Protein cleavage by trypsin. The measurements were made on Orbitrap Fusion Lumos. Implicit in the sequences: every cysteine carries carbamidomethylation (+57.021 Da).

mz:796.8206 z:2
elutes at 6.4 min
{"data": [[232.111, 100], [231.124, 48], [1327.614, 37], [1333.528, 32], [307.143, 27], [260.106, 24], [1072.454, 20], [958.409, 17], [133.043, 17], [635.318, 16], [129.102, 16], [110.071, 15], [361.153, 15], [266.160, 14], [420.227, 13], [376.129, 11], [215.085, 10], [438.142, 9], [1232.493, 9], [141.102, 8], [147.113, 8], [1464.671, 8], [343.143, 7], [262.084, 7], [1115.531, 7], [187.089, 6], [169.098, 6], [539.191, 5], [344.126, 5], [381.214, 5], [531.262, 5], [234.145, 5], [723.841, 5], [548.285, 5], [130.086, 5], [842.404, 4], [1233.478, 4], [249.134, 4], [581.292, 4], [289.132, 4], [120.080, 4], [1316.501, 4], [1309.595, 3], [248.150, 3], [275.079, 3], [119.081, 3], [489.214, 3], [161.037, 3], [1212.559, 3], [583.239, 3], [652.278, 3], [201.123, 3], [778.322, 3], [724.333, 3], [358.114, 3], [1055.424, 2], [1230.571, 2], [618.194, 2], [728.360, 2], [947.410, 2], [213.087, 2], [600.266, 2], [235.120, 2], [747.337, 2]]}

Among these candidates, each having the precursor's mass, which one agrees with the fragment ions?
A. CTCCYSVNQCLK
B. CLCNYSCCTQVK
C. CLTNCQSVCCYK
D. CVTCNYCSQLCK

Select D (CVTCNYCSQLCK).

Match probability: 0.99
Fragment ions:
129.102,y1-H2O
130.086,y1-NH3
133.043,a1
147.113,y1
201.123,internal-VT
232.111,a2
260.106,b2
262.084,internal-TC
275.079,internal-CN
289.132,y2-H2O
307.143,y2
343.143,b3-H2O
361.153,b3
376.129,internal-TCN
420.227,y3
438.142,internal-CNY
489.214,internal-CSQL
531.262,y4-NH3
539.191,internal-TCNY
548.285,y4
618.194,b5-NH3
635.318,y5
778.322,y6-NH3
958.409,y7
1055.424,y8-NH3
1072.454,y8
1232.493,y9
1316.501,y10-NH3
1333.528,y10